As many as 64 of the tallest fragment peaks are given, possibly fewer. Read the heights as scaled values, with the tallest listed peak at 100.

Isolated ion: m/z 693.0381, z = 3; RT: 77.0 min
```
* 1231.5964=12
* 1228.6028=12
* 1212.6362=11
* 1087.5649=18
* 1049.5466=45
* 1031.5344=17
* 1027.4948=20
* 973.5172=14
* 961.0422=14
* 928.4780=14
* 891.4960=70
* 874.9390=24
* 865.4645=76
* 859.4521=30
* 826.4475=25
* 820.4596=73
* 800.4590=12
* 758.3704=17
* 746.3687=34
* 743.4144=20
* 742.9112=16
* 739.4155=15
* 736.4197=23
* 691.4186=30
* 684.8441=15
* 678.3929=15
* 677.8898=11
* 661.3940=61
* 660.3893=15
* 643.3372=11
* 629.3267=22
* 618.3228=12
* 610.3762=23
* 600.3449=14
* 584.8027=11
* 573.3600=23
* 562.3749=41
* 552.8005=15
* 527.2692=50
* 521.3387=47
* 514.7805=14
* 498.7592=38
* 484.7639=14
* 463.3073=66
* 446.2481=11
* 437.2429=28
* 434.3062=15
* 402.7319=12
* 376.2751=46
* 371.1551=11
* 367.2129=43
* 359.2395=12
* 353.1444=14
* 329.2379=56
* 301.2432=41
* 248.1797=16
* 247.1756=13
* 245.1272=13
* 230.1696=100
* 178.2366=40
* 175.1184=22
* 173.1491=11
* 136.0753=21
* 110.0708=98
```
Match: [+229.1629]-VPFYEPSHAEEVSK[+229.1629]
Assignment confidence: 99%
PTMs: a TMT 6/10/11-plex tag on the N-terminus and a TMT 6/10/11-plex tag on K14 | Chemical formula: C90[13C]8H147N19[15N]2O28 | Precursor mass error: -0.4 ppm | Bond coverage: 11 of 13 | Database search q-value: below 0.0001 | Organism: Felis catus
Identified fragments:
```
* 1231.5964=12 n/a
* 1228.6028=12 n/a
* 1212.6362=11 y9
* 1087.5649=18 n/a
* 1049.5466=45 b7
* 1031.5344=17 b7-H2O
* 1027.4948=20 n/a
* 973.5172=14 n/a
* 961.0422=14 n/a
* 928.4780=14 n/a
* 891.4960=70 y6
* 874.9390=24 y13++
* 865.4645=76 b5
* 859.4521=30 n/a
* 826.4475=25 n/a
* 820.4596=73 y5
* 800.4590=12 n/a
* 758.3704=17 b11++
* 746.3687=34 n/a
* 743.4144=20 n/a
* 742.9112=16 n/a
* 739.4155=15 n/a
* 736.4197=23 b4
* 691.4186=30 y4
* 684.8441=15 b10-H2O++
* 678.3929=15 n/a
* 677.8898=11 n/a
* 661.3940=61 n/a
* 660.3893=15 n/a
* 643.3372=11 n/a
* 629.3267=22 b9++
* 618.3228=12 n/a
* 610.3762=23 n/a
* 600.3449=14 n/a
* 584.8027=11 b8-H2O++
* 573.3600=23 b3
* 562.3749=41 y3
* 552.8005=15 n/a
* 527.2692=50 n/a
* 521.3387=47 n/a
* 514.7805=14 y7++
* 498.7592=38 n/a
* 484.7639=14 n/a
* 463.3073=66 y2
* 446.2481=11 y6++
* 437.2429=28 y6-H2O++
* 434.3062=15 n/a
* 402.7319=12 n/a
* 376.2751=46 y1
* 371.1551=11 n/a
* 367.2129=43 n/a
* 359.2395=12 n/a
* 353.1444=14 n/a
* 329.2379=56 b1
* 301.2432=41 a1
* 248.1797=16 n/a
* 247.1756=13 n/a
* 245.1272=13 internal-PF
* 230.1696=100 intact tag
* 178.2366=40 n/a
* 175.1184=22 n/a
* 173.1491=11 n/a
* 136.0753=21 imm Y
* 110.0708=98 imm H
```

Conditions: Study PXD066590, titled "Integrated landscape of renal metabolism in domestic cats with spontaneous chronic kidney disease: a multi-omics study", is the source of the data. Sample origin: Felis catus. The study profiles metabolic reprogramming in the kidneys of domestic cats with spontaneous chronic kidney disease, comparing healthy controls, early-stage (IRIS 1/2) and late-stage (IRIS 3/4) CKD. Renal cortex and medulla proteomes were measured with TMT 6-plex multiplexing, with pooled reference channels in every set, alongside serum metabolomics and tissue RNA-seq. Sample conditions: material: kidney cortex. Protein digestion was performed with trypsin. Instrument: Orbitrap Fusion Lumos.